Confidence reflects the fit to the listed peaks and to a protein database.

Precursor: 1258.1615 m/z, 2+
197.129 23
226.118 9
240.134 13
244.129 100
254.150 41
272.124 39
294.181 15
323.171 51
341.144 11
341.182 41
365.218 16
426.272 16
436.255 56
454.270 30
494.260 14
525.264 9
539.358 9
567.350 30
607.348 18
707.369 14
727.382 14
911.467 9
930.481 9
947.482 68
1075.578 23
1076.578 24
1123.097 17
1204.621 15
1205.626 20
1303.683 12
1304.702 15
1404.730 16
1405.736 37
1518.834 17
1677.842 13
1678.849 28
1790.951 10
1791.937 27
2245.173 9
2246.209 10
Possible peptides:
1) D(+57.02)VPVGSIIC(+57.02)ITVEKPQDIEAFK 65%
Matched peaks:
internal-VP: 197.129
internal-PQ: 226.118
a2: 244.129
internal-PVG: 254.150
b2: 272.124
y2: 294.181
internal-PQD: 341.144
a3: 341.182
y3: 365.218
y4: 494.260
b5: 525.264
internal-PVGSII: 567.350
y5: 607.348
b7-H2O: 707.369
y8: 947.482
y9: 1075.578
y9 13C: 1076.578
y10: 1204.621
y10 13C: 1205.626
y11: 1303.683
y12: 1404.730
y14: 1677.842
y15: 1790.951

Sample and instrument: The biological material was derived from Mus musculus. The sample: strain: C2C12; material: differentiated myotubes, mitochondrial fraction; treatment: pulsed SILAC heavy arginine and lysine; time: 6 hours labelling. Proteolysis was carried out with trypsin. Mass spectrometer: Q Exactive. Fragmentation method: HCD.